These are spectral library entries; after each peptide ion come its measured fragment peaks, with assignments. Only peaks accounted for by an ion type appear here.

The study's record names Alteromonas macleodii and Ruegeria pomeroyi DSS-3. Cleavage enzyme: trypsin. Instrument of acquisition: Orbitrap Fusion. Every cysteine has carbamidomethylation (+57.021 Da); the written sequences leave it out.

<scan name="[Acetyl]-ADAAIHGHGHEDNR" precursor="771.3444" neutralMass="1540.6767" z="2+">
<m_z>175.120 195.088 229.083 289.162 300.120 371.157 484.241 529.732 621.300 657.303 727.313 864.382 921.396 1058.457 1253.546</m_z>
<RelativeIntensity>123 74 85 1000 838 991 88 267 148 104 404 106 661 649 121</RelativeIntensity>
<annotation>"y1" "internal-HG" "b2" "y2" "b3" "b4" "b5" "y9++" "b6" "y12++" "y6" "y7" "y8" "y9" "b12"</annotation>
</scan>
Certainty: 99%

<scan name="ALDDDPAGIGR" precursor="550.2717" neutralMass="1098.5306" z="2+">
<m_z>157.133 158.092 169.097 175.119 185.128 201.123 226.118 229.118 231.061 232.140 272.160 285.671 300.155 339.203 344.144 345.221 346.088 402.245 459.171 473.282 553.309 570.335 685.363 800.387 897.403 915.415</m_z>
<RelativeIntensity>604 28 29 137 231 227 56 52 48 104 201 43 51 25 30 23 55 76 22 69 34 1000 115 113 20 326</RelativeIntensity>
<annotation>"a2" "y1-NH3" "internal-PA" "y1" "b2" "internal-LD-CO" "internal-PAG" "internal-LD" "internal-DD" "y2" "a3" "y6++" "b3" "internal-PAGI" "internal-LDD" "y3" "internal-DDD" "y4" "internal-LDDD" "y5" "y6-NH3" "y6" "y7" "y8" "y9-H2O" "y9"</annotation>
</scan>
Certainty: 99%

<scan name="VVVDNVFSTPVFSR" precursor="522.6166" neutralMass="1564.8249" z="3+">
<m_z>158.092 171.149 175.119 199.144 303.175 329.145 392.188 409.221 428.214 508.289 510.252 527.284 605.340 626.358 706.377 793.419 940.492</m_z>
<RelativeIntensity>196 569 480 353 365 479 163 348 257 246 122 265 1000 120 101 429 200</RelativeIntensity>
<annotation>"y1-NH3" "a2" "y1" "b2" "y5++" "internal-VDN" "y3-NH3" "y3" "internal-VVDN" "y4" "b5-NH3" "b5" "y5" "b6" "y6" "y7" "y8"</annotation>
</scan>
Certainty: 99%

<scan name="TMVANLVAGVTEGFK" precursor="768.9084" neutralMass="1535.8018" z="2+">
<m_z>157.097 171.113 186.087 187.071 200.139 203.121 205.101 228.134 231.116 233.095 285.156 288.117 294.180 299.171 314.153 327.203 332.163 351.203 398.240 403.200 462.235 480.243 499.229 500.218 517.243 581.292 612.316 613.303 630.328 680.361 737.383 808.420 907.488 1020.573 1117.586 1134.615 1188.632 1205.652 1304.722</m_z>
<RelativeIntensity>410 60 90 35 52 46 688 87 49 1000 167 47 68 109 52 62 332 267 100 90 49 134 40 173 44 336 55 106 111 78 445 756 700 189 34 248 38 323 135</RelativeIntensity>
<annotation>"internal-GV" "internal-VA" "internal-AN" "internal-EG" "internal-NL-CO" "internal-MV-CO" "a2" "internal-NL" "internal-MV" "b2" "internal-VAN" "internal-TEG" "y2" "internal-ANL" "b3-H2O" "internal-NLV" "b3" "y3" "internal-VANL" "b4" "y4-H2O" "y4" "b5-H2O" "b5-NH3" "b5" "y5" "b6-H2O" "b6-NH3" "b6" "y6" "y7" "y8" "y9" "y10" "y11-NH3" "y11" "y12-NH3" "y12" "y13"</annotation>
</scan>
Certainty: 99%

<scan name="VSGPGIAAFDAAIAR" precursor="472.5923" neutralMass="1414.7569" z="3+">
<m_z>155.081 157.133 158.092 159.076 159.112 175.119 185.128 187.071 187.107 191.118 212.103 219.112 229.130 235.106 246.156 256.165 258.108 263.102 268.165 299.133 325.186 334.138 339.202 342.213 359.239 398.203 405.174 430.277 483.293 493.276 501.313 511.287 564.317 582.325 616.340 635.345 653.357 763.407 834.443 905.480</m_z>
<RelativeIntensity>168 101 101 124 85 614 86 164 76 146 125 82 265 107 309 58 130 248 113 127 58 207 93 85 553 69 107 696 91 87 1000 187 98 142 893 75 107 322 236 198</RelativeIntensity>
<annotation>"internal-GP" "internal-IA-CO" "y1-NH3" "internal-DA-CO" "a2" "y1" "internal-IA" "internal-DA" "b2" "internal-AF-CO" "internal-GPG" "internal-AF" "y2-NH3" "internal-FD-CO" "y2" "internal-IAA" "internal-DAA" "internal-FD" "internal-PGI" "internal-SGPG" "internal-GPGI" "internal-AFD" "internal-PGIA" "y3-NH3" "y3" "b5" "internal-AAFD" "y4" "a6" "b6-H2O" "y5" "b6" "b7-H2O" "b7" "y6" "b8-H2O" "b8" "y7" "y8" "y9"</annotation>
</scan>
Certainty: 99%